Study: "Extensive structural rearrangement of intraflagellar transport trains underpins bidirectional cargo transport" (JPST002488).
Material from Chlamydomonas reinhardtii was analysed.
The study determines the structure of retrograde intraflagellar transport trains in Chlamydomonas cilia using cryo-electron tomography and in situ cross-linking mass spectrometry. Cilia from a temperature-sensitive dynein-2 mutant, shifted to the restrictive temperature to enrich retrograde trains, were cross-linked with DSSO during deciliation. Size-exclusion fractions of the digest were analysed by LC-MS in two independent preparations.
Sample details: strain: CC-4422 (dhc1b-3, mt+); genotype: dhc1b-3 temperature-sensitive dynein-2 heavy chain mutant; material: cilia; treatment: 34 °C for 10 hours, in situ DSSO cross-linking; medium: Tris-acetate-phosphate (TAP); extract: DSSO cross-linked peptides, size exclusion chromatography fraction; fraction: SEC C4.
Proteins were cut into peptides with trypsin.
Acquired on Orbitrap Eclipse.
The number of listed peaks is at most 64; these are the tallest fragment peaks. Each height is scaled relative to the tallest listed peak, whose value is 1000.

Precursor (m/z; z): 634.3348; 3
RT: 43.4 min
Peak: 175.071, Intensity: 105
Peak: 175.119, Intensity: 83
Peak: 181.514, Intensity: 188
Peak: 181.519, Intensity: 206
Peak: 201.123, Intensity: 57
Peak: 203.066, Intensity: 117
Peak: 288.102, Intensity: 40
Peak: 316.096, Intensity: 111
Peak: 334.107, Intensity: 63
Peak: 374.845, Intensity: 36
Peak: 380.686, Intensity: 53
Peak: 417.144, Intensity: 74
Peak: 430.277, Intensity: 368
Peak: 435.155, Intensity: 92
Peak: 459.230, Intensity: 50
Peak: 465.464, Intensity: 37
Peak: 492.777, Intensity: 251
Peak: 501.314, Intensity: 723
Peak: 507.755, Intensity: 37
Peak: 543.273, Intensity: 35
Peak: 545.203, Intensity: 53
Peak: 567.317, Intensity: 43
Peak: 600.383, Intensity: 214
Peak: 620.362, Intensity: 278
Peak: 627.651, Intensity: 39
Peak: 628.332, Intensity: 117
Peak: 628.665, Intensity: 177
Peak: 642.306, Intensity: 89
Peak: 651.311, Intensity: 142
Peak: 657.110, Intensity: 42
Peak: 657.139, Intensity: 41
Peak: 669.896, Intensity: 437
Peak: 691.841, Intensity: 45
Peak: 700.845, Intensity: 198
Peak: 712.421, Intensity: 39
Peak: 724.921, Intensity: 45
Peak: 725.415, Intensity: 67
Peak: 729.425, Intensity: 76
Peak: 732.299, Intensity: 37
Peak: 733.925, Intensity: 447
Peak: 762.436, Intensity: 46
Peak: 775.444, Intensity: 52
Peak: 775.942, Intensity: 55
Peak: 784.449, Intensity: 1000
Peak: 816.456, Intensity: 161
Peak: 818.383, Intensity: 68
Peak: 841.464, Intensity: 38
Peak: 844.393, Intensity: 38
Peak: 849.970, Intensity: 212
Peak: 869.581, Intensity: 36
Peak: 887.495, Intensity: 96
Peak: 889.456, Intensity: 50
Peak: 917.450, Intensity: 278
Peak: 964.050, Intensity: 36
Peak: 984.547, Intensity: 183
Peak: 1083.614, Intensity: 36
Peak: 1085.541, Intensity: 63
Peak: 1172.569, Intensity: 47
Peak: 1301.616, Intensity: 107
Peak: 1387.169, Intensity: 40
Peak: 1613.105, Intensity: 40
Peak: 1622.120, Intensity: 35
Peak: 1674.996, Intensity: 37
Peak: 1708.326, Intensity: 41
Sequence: DSMTQVRVPASEVAGVVR
Assignment confidence: 99%
Mods: none | Elemental formula: C79H137N25O27S | Monoisotopic mass: 1899.9836 Da | Mass error: -0.6 ppm | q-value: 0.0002 | Organism: Chlamydomonas reinhardtii | Precursor neutral mass: 1899.983 Da | Order not fixed by the main ion series: D1-S2, G15-V17
Marked peaks: 175.119 y1, 430.277 y4, 501.314 y5, 600.383 y6, 729.425 y7, 816.456 y8, 887.495 y9, 984.547 y10, 492.777 y10²⁺, 1083.614 y11, 620.362 y12²⁺, 669.896 y13²⁺, 733.925 y14²⁺, 784.449 y15²⁺, 849.970 y16²⁺, 203.066 b2, 334.107 b3, 435.155 b4, 818.383 b7, 917.450 b8, 459.230 b8²⁺, 507.755 b9²⁺, 1085.541 b10, 543.273 b10²⁺, 1172.569 b11, 1301.616 b12, 651.311 b12²⁺, 700.845 b13²⁺, 724.921 y14-H2O²⁺, 725.415 y14-NH3²⁺, 775.444 y15-H2O²⁺, 775.942 y15-NH3²⁺, 841.464 y16-NH3²⁺, 316.096 b3-H2O, 417.144 b4-H2O, 545.203 b5-H2O, 642.306 b12-H2O²⁺, 691.841 b13-H2O²⁺, 175.071 a2, 889.456 a8, 628.332 p-H2O³⁺, 628.665 p-NH3³⁺